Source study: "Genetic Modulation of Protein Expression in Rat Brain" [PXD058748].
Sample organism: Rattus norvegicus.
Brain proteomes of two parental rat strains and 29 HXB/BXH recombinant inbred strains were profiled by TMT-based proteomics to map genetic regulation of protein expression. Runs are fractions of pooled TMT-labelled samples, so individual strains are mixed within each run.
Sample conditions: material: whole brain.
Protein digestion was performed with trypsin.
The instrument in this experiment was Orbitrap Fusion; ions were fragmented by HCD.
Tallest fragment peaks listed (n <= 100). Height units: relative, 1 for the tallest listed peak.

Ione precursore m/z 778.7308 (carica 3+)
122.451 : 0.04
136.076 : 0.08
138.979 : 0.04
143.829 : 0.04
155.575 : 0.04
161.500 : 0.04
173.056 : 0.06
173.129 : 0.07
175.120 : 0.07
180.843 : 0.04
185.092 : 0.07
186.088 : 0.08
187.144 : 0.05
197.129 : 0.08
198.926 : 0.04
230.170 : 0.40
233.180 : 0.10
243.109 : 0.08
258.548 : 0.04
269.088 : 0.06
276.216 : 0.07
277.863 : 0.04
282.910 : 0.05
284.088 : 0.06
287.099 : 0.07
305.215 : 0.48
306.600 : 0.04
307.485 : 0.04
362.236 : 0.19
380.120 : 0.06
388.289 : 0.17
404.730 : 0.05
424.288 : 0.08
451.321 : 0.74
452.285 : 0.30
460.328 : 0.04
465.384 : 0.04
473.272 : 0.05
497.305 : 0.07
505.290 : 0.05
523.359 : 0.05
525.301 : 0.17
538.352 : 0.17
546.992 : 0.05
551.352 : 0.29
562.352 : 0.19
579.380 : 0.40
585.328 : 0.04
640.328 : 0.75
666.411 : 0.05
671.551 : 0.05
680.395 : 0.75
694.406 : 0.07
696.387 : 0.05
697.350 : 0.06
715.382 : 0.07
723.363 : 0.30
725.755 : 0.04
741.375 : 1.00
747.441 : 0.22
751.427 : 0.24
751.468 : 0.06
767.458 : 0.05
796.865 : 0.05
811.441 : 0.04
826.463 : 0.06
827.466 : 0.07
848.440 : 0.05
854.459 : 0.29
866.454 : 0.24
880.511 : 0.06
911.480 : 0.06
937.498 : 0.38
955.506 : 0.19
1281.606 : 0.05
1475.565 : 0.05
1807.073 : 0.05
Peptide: [+304.2071]-GYDTLTVGDGGQDGDQK[+304.2071], 0.99
Modifications: a TMTpro tag on the N-terminus and a TMTpro tag on K17
Mass error: +3.1 ppm
Protein: CUB and Sushi multiple domains 2 (Csmd2, A0ABK0LJ80)
Position in protein: 529-545
Species: Rattus norvegicus
Precursor neutral mass: 2333.171 Da
Annotated peaks: 136.076 (imm(Y)); 173.056 (int(GD)); 186.088 (int(GQ)); 243.109 (int(GGQ)); 287.099 (int(GDGG)); 305.215 (tag ion); 362.236 (b1+); 451.321 (y1+); 497.305 (a2+); 525.301 (b2+); 562.352 (y2-NH3+); 579.380 (y2+); 640.328 (b3+); 694.406 (y3+); 723.363 (b4-H2O+); 741.375 (b4+); 751.427 (y4+); 826.463 (a5+); 848.440 (y5-H2O+); 854.459 (b5+); 866.454 (y5+); 937.498 (b6-H2O+); 955.506 (b6+)